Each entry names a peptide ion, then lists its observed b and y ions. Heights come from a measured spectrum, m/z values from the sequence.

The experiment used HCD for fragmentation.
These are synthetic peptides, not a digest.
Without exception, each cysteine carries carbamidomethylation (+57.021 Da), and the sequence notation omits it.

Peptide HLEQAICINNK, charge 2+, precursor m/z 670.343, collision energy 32
251.150 100 b2
261.156 24 y2
375.199 55 y3
579.289 32 b5
648.313 41 y5
692.373 40 b6
761.397 19 y6
832.435 14 y7
852.403 17 b7
965.487 15 b8
1089.536 63 y9
1202.620 21 y10

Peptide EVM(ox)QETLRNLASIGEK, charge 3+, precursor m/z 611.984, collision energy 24
147.113 3 y1
229.118 9 b2
333.177 4 y3
376.154 3 b3
446.261 1 y4
494.283 18 y9^2
533.293 18 y5
550.825 15 y10^2
559.269 1 b9^2
601.349 56 y11^2
604.330 46 y6
615.811 3 b10^2
665.870 53 y12^2
717.414 4 y7
729.899 100 y13^2
803.417 62 y14^2
831.457 9 y8
852.951 1 y15^2

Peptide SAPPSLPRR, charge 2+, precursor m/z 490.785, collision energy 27
159.076 2 b2
175.119 5 y1
256.129 2 b3
363.224 3 y6^2
411.751 100 y7^2
428.273 3 y3
447.269 3 y8^2
628.389 1 y5
725.442 10 y6
806.452 2 b8
822.494 3 y7

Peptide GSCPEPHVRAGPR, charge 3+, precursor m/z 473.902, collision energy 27
145.061 2 b2
305.091 2 b3
445.259 15 y8^2
509.781 3 y9^2
558.307 100 y10^2
638.322 11 y11^2

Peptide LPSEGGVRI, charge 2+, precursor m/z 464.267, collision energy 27
211.144 6 b2
298.176 1 b3
398.719 4 b8^2
407.725 100 y8^2
427.219 1 b4
444.293 2 y4
501.314 11 y5
630.357 8 y6
717.389 27 y7
814.442 10 y8

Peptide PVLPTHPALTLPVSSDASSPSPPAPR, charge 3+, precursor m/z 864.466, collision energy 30
175.119 2 y1
197.128 44 b2
269.161 15 y5^2
272.172 10 y2
310.213 17 b3
343.209 2 y3
361.203 6 y7^2
404.719 1 y8^2
407.235 5 b8^2
440.262 8 y4
463.777 7 b9^2
508.313 2 b5
514.300 14 b10^2
537.314 30 y5
570.842 8 b11^2
619.369 7 b12^2
624.346 8 y6
645.372 18 b6
668.903 5 b13^2
721.399 100 y7
726.360 13 y15^2
808.431 39 y8
813.462 20 b8
848.967 3 b17^2
895.463 51 y9
926.546 12 b9
966.500 30 y10
1027.594 21 b10
1081.527 16 y11
1140.678 49 b11
1168.559 21 y12
1255.591 32 y13
1336.799 7 b13
1354.660 5 y14
1451.713 21 y15
1665.844 2 y17